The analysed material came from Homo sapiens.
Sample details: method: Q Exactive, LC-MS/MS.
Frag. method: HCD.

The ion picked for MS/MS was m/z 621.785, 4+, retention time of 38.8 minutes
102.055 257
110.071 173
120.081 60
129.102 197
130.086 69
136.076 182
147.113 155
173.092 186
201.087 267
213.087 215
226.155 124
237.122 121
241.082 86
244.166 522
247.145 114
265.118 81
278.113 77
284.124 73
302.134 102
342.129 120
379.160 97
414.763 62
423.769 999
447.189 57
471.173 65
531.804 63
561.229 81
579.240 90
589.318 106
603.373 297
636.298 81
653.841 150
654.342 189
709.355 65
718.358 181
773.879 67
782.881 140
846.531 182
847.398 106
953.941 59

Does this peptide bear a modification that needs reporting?
Nope.

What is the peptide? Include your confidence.
AETYNPDEEEEDTDPRVIHPK - 99%

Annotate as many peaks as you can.
- imm(E), 102.06
- imm(H), 110.07
- y1-H2O, 129.10
- y1-NH3, 130.09
- imm(Y), 136.08
- y1, 147.11
- a2, 173.09
- b2, 201.09
- internal PD, 213.09
- y2-H2O, 226.16
- internal TY-CO, 237.12
- y2, 244.17
- internal TY, 265.12
- internal YN, 278.11
- b3-H2O, 284.12
- b3, 302.13
- internal PDE, 342.13
- internal TYN, 379.16
- y7^2+, 423.77
- b4-H2O, 447.19
- internal PDEE, 471.17
- y9^2+, 531.80
- b5-H2O, 561.23
- b5, 579.24
- y10^2+, 589.32
- internal PRVIH, 603.37
- y11^2+, 653.84
- y11^2+ isotope, 654.34
- y12-H2O^2+, 709.36
- y12^2+, 718.36
- y13-H2O^2+, 773.88
- y13^2+, 782.88
- y7, 846.53
- y14^2+, 847.40